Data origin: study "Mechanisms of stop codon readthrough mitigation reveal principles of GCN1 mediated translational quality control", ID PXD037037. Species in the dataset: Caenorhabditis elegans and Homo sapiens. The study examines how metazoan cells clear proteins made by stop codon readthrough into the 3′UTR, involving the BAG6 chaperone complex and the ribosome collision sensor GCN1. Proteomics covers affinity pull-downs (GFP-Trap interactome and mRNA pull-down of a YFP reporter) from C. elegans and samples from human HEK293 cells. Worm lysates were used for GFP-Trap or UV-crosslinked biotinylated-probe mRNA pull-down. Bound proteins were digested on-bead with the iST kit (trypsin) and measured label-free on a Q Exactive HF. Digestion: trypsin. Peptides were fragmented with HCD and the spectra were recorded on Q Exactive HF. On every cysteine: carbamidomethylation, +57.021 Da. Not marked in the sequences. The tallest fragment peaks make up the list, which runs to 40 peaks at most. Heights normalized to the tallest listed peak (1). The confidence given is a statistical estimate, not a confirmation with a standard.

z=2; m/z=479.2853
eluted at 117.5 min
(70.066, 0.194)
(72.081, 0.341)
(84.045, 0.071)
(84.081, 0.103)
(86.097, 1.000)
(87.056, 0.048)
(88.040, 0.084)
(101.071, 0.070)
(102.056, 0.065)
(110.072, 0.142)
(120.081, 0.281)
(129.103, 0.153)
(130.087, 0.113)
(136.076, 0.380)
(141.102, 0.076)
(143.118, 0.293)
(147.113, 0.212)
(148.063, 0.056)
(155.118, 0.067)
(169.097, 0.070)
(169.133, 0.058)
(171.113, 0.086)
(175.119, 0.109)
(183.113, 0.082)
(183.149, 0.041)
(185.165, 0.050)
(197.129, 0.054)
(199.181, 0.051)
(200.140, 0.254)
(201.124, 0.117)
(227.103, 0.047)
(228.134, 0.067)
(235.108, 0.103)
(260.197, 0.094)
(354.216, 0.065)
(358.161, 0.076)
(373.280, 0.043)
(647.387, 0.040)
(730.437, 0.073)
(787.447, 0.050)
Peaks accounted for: 84.045 [imm(E-H2O)], 84.081 [imm(K-NH3)], 86.097 [imm(L/I)], 88.040 [imm(D)], 102.056 [imm(E)], 129.103 [y1-H2O], 130.087 [y1-NH3], 143.118 [a2], 147.113 [y1], 171.113 [b2], 200.140 [a3], 228.134 [b3], 730.437 [y6]
Hits:
#1 GIGIDLLEK: 0.90
PTMs: none; Chemical formula: C43H76N10O14; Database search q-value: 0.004; From protein: Col_cuticle_N domain-containing protein (CELE_K05F1.8, Q21245); Species: Caenorhabditis elegans; Observed mass: 956.556 Da; Order not fixed by the main ion series: G1-I2, I4-E8